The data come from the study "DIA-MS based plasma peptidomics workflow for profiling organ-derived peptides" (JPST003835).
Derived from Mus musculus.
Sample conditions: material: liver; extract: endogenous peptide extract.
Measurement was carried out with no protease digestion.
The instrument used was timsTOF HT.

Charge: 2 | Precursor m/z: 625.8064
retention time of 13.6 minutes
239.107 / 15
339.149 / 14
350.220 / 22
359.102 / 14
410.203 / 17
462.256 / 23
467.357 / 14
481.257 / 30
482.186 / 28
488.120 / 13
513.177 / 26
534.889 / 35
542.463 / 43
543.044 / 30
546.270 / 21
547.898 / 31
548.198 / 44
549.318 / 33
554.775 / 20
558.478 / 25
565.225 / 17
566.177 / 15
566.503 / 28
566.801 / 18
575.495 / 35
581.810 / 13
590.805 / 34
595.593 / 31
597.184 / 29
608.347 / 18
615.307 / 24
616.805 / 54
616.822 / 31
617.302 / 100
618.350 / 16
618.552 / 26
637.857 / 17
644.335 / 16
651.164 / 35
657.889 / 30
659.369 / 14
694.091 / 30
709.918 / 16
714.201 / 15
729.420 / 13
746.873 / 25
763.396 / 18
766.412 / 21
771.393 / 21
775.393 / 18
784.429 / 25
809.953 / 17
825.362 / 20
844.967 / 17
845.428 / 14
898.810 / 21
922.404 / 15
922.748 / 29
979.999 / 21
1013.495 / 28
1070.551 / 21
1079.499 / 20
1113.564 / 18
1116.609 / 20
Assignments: 1113.564: y9+; 616.805: prec-H2O++; 617.302: prec-NH3++
Sequences that fit: {"HTFEEPTYVK": 0.60, "none of these": 0.40}
Precursor neutral mass: 1249.598 Da